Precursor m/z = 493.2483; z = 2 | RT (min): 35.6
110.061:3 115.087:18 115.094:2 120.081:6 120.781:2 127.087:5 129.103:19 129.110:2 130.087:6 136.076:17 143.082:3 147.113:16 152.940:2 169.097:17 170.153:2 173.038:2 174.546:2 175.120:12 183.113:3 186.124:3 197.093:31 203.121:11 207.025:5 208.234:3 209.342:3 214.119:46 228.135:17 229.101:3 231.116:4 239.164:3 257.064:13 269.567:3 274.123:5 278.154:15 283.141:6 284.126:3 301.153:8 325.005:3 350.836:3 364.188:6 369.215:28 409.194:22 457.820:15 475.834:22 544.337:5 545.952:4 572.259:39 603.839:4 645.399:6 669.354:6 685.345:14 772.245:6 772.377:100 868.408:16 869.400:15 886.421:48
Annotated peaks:
mz,ion
129.103,y1-18
130.087,y1-17
136.076,imm Y
147.113,y1
186.124,a2
197.093,b2-17
214.119,b2
278.154,y2
283.141,b3-18
284.126,b3-17
301.153,b3
364.188,int(SLY)
409.194,y3
572.259,y4
685.345,y5
772.377,y6
868.408,y7-18
869.400,y7-17
886.421,y7
Rank 1: VNSLYMMK - very strong, 99%
Theoretical neutral mass: 984.4773 Da; Mass error: +4.9 ppm; Bonds covered: 7 of 7; Protein: Conserved oligomeric Golgi complex subunit 6 (COG6, Q9Y2V7); Measured neutral mass: 984.482 Da; Stretches of unproven order: none

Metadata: Origin (species): Homo sapiens. The technique used to fragment the peptides was HCD.